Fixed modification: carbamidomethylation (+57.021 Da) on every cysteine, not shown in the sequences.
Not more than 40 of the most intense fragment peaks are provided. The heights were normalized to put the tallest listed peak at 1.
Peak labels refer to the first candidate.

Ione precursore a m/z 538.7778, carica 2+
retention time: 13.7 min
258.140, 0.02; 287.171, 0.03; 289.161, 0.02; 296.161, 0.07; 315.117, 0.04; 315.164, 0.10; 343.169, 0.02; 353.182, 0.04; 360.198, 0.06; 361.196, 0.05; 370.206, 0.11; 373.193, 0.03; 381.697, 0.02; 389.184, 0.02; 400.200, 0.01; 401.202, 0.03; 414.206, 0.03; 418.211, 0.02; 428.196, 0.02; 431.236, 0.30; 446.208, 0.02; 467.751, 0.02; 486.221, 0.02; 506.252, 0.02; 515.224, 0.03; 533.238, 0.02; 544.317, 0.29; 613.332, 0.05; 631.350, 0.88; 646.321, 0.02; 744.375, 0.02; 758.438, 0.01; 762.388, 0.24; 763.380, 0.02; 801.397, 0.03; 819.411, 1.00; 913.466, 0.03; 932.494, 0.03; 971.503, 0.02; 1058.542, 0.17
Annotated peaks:
| m/z | ion |
|---|---|
| 258.140 | b3+ |
| 287.171 | a4+ |
| 289.161 | y2+ |
| 315.164 | b4+ |
| 343.169 | y3-NH3+ |
| 360.198 | y3+ |
| 370.206 | int IAAN |
| 381.697 | y7++ |
| 389.184 | int IGMS |
| 401.202 | y8-H2O++ |
| 414.206 | y4-NH3+ |
| 418.211 | a5+ |
| 428.196 | b5-H2O+ |
| 431.236 | y4+ |
| 446.208 | b5+ |
| 515.224 | b6-H2O+ |
| 533.238 | b6+ |
| 544.317 | y5+ |
| 613.332 | y6-H2O+ |
| 631.350 | y6+ |
| 646.321 | b7+ |
| 744.375 | y7-H2O+ |
| 762.388 | y7+ |
| 801.397 | y8-H2O+ |
| 819.411 | y8+ |
| 932.494 | y9+ |
| 971.503 | y10-H2O+ |
Proposed sequence: SGIGMSIAANR
Match confidence: 99%
Mass error: -3.1 ppm | Bonds covered: 8 of 10 | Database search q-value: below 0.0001 | Observed mass: 1075.541 Da | Residues the ladder does not order: S1-G2, N10-R11

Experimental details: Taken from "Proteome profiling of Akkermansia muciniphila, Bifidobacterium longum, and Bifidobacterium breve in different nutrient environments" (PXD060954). The sample was obtained from Akkermansia muciniphila ATCC BAA-835. Sample conditions: strain: ATCC BAA-835; treatment: monoculture; medium: BHI base medium; material: cell pellet; time: 24 h. The protease here was trypsin. Measurements were performed with timsTOF Pro as the instrument.